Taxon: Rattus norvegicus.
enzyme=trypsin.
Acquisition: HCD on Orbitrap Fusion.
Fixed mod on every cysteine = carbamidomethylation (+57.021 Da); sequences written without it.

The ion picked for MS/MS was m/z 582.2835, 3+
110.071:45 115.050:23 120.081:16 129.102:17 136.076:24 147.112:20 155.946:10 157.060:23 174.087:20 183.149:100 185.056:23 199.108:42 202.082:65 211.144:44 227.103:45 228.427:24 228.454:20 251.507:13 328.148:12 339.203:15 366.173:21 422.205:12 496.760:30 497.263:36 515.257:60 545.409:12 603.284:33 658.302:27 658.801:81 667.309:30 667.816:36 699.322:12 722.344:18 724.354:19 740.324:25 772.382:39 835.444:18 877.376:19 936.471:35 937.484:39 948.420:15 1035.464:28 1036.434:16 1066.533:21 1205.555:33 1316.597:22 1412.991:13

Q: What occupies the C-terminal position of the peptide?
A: Lysine (K).

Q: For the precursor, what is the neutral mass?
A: A neutral mass of 1743.829 Da follows from (m/z − 1.00728) × 3.

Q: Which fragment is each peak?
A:
ion	m/z
y1 +K	147.112
y5	740.324
y6 +H	877.376
y7 +A	948.420
y8 +S	1035.464
y10 +GL	1205.555
y10²⁺	603.284
y11²⁺ +Q	667.309
y13²⁺ +PI	772.382
y13³⁺	515.257
b2 +SN	202.082
y1-H2O	129.102
y11-NH3	1316.597
y11-H2O²⁺	658.302
y11-NH3²⁺	658.801
b2-NH3	185.056
a2	174.087
int PI-CO	183.149
int PI	211.144
int PIQ	339.203
imm(H)	110.071
imm(Y)	136.076
y11²⁺ 13C	667.816

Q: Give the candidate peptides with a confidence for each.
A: SNPIQGLSAHWDYEK 0.99